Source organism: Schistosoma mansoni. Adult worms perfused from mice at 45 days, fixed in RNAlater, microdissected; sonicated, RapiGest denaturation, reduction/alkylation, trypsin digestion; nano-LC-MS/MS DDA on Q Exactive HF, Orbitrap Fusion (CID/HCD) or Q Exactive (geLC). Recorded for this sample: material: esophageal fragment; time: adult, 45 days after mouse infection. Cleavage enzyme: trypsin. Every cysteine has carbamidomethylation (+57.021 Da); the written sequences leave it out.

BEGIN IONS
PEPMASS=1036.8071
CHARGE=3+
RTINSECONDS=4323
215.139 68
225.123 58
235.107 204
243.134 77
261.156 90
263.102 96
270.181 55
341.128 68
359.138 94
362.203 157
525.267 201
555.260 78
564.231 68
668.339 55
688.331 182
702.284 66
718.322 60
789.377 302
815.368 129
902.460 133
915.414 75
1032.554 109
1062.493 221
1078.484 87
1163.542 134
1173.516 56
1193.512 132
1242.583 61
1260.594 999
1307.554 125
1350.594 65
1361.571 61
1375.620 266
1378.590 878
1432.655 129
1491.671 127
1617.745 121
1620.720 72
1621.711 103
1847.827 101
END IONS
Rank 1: DFETAITHYDNAIELDPTCITYYTNK
Posterior probability: 0.99
Elemental formula: C138H202N32O48S
Explained intensity: 86%
Bonds covered: 19 of 25
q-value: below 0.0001
From protein: Stress-induced-phosphoprotein 1 (G4VPU9)
Location: 21-46
Taxon: Schistosoma mansoni
Order not fixed by the main ion series: D1-F2, E3-A5, I6-H8, N25-K26
Marked peaks: 215.139 = internal-IT | 225.123 = internal-IE-H2O | 235.107 = a2 | 243.134 = internal-IE | 261.156 = y2 | 263.102 = b2 | 341.128 = internal-PTC-H2O | 359.138 = internal-PTC | 362.203 = y3 | 525.267 = y4 | 564.231 = b5 | 688.331 = y5 | 789.377 = y6 | 902.460 = y7 | 915.414 = b8 | 1062.493 = y8 | 1078.484 = b9 | 1163.542 = y9 | 1193.512 = b10 | 1242.583 = y10-H2O | 1260.594 = y10 | 1307.554 = b11 | 1350.594 = a12 | 1361.571 = b12-NH3 | 1375.620 = y11 | 1378.590 = b12 | 1491.671 = b13 | 1617.745 = y13 | 1620.720 = b14 | 1621.711 = b14 isotope